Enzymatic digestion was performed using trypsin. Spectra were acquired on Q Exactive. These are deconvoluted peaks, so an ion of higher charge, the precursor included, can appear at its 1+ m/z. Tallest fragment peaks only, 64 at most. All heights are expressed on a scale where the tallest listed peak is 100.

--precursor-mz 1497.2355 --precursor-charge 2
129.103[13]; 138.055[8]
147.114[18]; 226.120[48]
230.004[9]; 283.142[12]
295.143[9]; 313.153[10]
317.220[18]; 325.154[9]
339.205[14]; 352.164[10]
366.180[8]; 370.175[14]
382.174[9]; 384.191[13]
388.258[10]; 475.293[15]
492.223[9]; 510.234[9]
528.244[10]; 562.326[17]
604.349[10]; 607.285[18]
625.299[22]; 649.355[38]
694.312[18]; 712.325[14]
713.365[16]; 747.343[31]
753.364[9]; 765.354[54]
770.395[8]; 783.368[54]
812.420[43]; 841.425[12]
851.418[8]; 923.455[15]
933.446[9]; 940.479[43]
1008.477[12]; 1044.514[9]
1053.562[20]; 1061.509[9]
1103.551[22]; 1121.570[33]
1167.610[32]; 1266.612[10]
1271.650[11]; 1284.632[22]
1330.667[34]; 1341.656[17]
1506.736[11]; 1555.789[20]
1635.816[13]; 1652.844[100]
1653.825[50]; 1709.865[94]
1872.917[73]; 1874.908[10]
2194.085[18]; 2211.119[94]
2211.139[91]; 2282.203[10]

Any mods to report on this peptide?
No modifications to list.

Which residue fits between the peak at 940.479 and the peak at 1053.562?
Delta = 113.083; match: leucine or isoleucine (L/I) (residue mass 113.084).

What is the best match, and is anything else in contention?
GPTSGPQSAPQIYGPPQYNIQYSSSAAVK
Conf.: 99%

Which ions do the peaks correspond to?
129.103 -> y1-H2O | 147.114 -> y1 | 226.120 -> PQ internal | 283.142 -> GPQ internal | 295.143 -> PQS-H2O internal | 313.153 -> PQS internal | 317.220 -> y3 | 325.154 -> b4-H2O | 339.205 -> PQI internal | 370.175 -> SGPQ internal | 382.174 -> b5-H2O | 384.191 -> PQSA internal | 388.258 -> y4 | 475.293 -> y5 | 562.326 -> y6 | 607.285 -> b7-H2O | 625.299 -> b7 | 649.355 -> y7 | 694.312 -> b8-H2O | 712.325 -> b8 | 713.365 -> PPQYNI internal | 765.354 -> b9-H2O | 783.368 -> b9 | 812.420 -> y8 | 923.455 -> y9-NH3 | 940.479 -> y9 | 1008.477 -> b11 | 1053.562 -> y10 | 1103.551 -> b12-H2O | 1121.570 -> b12 | 1167.610 -> y11 | 1266.612 -> b13-H2O | 1284.632 -> b13 | 1330.667 -> y12 | 1341.656 -> b14 | 1555.789 -> y14 | 1635.816 -> y15-NH3 | 1652.844 -> y15 | 1709.865 -> y16 | 1872.917 -> y17 | 2194.085 -> y20-NH3 | 2211.119 -> y20

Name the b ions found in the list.
b7, b8, b9, b11, b12, b13 and b14.